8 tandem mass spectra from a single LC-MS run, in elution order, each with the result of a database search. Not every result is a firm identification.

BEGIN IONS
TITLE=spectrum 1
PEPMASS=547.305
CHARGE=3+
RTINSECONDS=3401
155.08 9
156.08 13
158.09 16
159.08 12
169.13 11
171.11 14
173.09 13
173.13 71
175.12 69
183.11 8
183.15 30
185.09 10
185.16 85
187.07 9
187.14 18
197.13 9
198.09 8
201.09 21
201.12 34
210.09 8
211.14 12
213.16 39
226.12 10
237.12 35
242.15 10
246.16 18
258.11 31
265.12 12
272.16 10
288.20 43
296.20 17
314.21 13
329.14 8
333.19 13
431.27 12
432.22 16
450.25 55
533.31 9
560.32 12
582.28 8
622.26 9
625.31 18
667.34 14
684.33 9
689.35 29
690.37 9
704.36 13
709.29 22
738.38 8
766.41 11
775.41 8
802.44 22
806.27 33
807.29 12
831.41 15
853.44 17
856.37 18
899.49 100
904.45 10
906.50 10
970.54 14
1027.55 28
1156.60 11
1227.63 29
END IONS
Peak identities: y1 (175.12); y3 (431.27); y4 (560.32); y5 (689.35); y6 (802.44); y7 (899.49); y7++ (450.25); y8 (970.54); y9 (1027.55); y10 (1156.60); y11 (1227.63); b2 (213.16); b3 (314.21); y1-NH3 (158.09); b3-H2O (296.20); a2 (185.16); EG-CO internal (159.08); VA internal (171.11); AE-CO internal (173.09); VT-CO internal (173.13); VT-H2O internal (183.11); PL-CO internal (183.15); EG internal (187.07); AE internal (201.09); VT internal (201.12); PL internal (211.14); GAP internal (226.12); AEG internal (258.11); TVA internal (272.16); AEGA internal (329.14)
Peptide call: LVTVAEGAPLEEAK[Carbamidomethyl]R
Match confidence: 70%
Runners-up: -

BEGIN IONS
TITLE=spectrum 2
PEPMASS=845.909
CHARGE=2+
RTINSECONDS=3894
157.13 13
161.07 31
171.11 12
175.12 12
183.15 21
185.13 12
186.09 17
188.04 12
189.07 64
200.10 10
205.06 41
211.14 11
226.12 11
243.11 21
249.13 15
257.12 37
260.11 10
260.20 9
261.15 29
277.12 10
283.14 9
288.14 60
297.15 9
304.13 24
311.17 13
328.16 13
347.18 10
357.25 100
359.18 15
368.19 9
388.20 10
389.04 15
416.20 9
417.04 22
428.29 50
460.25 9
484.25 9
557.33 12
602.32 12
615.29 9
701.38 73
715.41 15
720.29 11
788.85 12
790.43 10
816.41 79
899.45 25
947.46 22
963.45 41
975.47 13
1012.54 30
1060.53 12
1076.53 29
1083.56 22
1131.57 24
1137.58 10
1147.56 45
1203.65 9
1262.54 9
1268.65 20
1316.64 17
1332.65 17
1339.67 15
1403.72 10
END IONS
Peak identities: y2 (260.20); y3 (357.25); y4 (428.29); y5 (557.33); y7 (701.38); y8 (816.41); y9 (963.45); y10 (1076.53); y11 (1147.56); y13 (1332.65); b2 (189.07); b3 (288.14); b4 (359.18); b5 (416.20); b7 (615.29); y9-CH4SO (899.45); y10-CH4SO (1012.54); y11-CH4SO (1083.56); y13-CH4SO (1268.65); a2 (161.07); a5 (388.20); AL-CO internal (157.13); VA internal (171.11); PI-CO internal (183.15); AL internal (185.13); GQ internal (186.09); QA internal (200.10); PI internal (211.14); AGQ internal (257.12); AGQA internal (328.16)
Peptide call: GMVAGQALM[Oxidation]N[Deamidated]GSEAPIK
Match confidence: 99%
Runners-up: -
Bonds covered: 13 of 16

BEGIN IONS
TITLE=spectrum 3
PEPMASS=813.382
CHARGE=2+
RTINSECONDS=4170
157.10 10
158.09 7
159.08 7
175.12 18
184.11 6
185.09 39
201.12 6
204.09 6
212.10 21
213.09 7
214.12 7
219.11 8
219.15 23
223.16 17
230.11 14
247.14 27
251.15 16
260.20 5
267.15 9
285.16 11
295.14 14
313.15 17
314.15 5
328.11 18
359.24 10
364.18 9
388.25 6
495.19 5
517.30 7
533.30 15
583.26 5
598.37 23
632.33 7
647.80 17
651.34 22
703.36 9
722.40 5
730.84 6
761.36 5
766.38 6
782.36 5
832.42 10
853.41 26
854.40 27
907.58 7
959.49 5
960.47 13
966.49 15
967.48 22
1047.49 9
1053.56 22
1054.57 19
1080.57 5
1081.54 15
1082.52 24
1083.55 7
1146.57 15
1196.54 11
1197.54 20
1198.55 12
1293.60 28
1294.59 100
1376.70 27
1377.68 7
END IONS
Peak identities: y1 (175.12); y3 (359.24); y5 (651.34); y6 (766.38); y7 (853.41); y8 (966.49); y10 (1196.54); y11 (1293.60); b3 (230.11); y1-NH3 (158.09); b3-H2O (212.10); b4-H2O (313.15); PDD internal (328.11); y7 iso1 (854.40); y10 iso1 (1197.54); y11 iso1 (1294.59)
Peptide call: AGTTPDDLSDYELAR via the M+2 peak
Match confidence: 99%
Runners-up: -
Bonds covered: 9 of 14

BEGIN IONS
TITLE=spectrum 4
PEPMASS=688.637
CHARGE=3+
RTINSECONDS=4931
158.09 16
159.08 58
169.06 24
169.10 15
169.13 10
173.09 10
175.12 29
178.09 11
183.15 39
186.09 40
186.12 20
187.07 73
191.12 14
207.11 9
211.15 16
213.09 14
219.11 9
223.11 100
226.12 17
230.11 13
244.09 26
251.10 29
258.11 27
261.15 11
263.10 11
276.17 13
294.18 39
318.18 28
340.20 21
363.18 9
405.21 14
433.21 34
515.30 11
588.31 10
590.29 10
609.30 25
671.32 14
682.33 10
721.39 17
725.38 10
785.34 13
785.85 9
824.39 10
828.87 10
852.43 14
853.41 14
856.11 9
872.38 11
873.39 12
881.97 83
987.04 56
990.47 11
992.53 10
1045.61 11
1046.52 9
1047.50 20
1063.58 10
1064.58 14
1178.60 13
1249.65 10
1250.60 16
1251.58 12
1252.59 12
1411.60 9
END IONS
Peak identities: y2 (294.18); y6 (721.39); y7 (852.43); y9 (1046.52); y11 (1250.60); b2 (251.10); y2-H2O (276.17); y3-NH3 (405.21); y5-H2O (590.29); a2 (223.11)
Peptide call: SYASSGTC[Carbamidomethyl]GFGHMLGEQFK
Match confidence: 90%
Runners-up: -
Bonds covered: 6 of 18

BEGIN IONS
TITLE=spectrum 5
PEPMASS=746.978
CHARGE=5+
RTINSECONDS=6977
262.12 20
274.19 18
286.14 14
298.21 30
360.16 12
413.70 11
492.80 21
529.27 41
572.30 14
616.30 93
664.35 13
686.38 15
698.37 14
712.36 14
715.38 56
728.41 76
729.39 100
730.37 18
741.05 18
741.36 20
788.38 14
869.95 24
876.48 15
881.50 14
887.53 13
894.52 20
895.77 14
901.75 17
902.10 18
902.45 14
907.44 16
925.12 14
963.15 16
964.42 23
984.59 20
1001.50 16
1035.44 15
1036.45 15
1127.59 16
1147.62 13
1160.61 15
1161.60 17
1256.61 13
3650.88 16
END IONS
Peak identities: y4 (529.27); y5 (616.30); y6 (715.38); y10 (1127.59); y11 (1256.61); y15++ (869.95); y24+++ (925.12); b3 (298.21); LGD internal (286.14)
Peptide call: LALLGDFNIAPEDRDVHDPAKWEGQNLVSPQER via the M+1 peak
Match confidence: 85%
Runners-up: -
Bonds covered: 8 of 32

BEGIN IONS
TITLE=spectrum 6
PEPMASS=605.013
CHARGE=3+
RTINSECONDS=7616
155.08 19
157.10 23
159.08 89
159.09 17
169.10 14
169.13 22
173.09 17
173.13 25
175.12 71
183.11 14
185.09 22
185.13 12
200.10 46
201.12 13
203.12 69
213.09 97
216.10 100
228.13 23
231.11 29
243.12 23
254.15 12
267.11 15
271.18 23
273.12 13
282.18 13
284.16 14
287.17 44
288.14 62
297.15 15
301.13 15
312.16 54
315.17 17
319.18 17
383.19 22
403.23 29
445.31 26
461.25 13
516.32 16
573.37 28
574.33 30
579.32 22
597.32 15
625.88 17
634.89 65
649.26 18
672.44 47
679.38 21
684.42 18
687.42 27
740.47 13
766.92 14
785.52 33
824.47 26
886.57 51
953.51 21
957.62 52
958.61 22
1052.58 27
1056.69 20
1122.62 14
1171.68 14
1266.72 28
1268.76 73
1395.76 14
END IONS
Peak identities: y3 (445.31); y4 (573.37); y5 (672.44); y6 (785.52); y7 (886.57); y8 (957.62); y9 (1056.69); y11 (1268.76); y11++ (634.89); y12++ (684.42); b2 (159.08); b3 (216.10); b4 (315.17); y11-H2O++ (625.88); b4-H2O (297.15); a4 (287.17); AGV internal (228.13); GVM internal (288.14); VPD internal (312.16); PDVA internal (383.19); PDVATL internal (597.32)
Peptide call: SAGVMVPDVATLVQK[Carbamidomethyl]LK
Match confidence: 45%
Runners-up: SAGVMVPDVATLVQKLK[Carbamidomethyl] (30%)

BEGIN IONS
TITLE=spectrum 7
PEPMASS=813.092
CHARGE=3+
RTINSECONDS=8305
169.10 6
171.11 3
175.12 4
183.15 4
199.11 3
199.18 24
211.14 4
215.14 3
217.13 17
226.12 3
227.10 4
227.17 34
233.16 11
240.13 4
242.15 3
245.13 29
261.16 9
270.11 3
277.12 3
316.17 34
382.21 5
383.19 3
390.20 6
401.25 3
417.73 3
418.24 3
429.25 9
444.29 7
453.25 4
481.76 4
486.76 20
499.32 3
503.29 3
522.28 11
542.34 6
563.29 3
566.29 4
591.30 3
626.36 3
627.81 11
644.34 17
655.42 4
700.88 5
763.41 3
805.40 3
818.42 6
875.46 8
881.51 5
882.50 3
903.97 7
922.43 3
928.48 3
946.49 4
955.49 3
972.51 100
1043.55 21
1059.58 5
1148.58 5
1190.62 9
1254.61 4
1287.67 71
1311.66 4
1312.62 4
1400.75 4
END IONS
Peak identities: y5 (499.32); y7 (655.42); y9 (881.51); y18++ (903.97); b2 (261.16); b3 (390.20); b4 (503.29); b8 (922.43); b11 (1311.66); y16-NH3++ (818.42); a2 (233.16)
Peptide call: LFELQPGDLIYSGTPEGVGPVVK and a sodium ion in place of a proton (+21.982 Da), position not fixed by the fragments
Match confidence: 40%
Runners-up: -

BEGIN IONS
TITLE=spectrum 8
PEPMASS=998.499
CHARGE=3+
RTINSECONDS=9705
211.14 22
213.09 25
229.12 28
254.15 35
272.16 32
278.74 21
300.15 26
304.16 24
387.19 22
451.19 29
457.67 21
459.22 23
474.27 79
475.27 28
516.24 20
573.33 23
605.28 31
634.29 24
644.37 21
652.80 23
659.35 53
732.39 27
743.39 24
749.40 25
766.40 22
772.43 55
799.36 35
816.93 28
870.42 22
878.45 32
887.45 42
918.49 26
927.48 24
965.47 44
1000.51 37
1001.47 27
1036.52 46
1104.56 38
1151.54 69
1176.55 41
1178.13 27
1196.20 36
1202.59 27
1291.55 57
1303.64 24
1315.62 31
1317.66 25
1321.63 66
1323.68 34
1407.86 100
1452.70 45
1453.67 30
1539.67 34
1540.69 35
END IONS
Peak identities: y2 (304.16); y4 (474.27); y5 (573.33); y6 (644.37); y8 (772.43); y9 (887.45); y12 (1291.55); y14 (1539.67); b3 (272.16); y9-NH3 (870.42); b3-H2O (254.15); b13-NH3 (1323.68); GLE internal (300.15); PVFD internal (459.22)
Peptide call: SLALQQALGPVFDITFDC[Carbamidomethyl]EDGAAVGLER via the M+1 peak
Match confidence: 90%
Runners-up: -
Bonds covered: 9 of 27

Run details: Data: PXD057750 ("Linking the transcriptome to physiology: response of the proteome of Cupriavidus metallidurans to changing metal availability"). Species: Cupriavidus metallidurans CH34. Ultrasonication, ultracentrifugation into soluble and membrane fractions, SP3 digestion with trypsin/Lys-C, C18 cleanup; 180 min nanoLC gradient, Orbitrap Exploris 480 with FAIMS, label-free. Experimental condition: medium: Tris-buffered mineral salt medium with sodium gluconate. The protease used was trypsin. MS2 spectra: HCD, acquired on Orbitrap Exploris 480.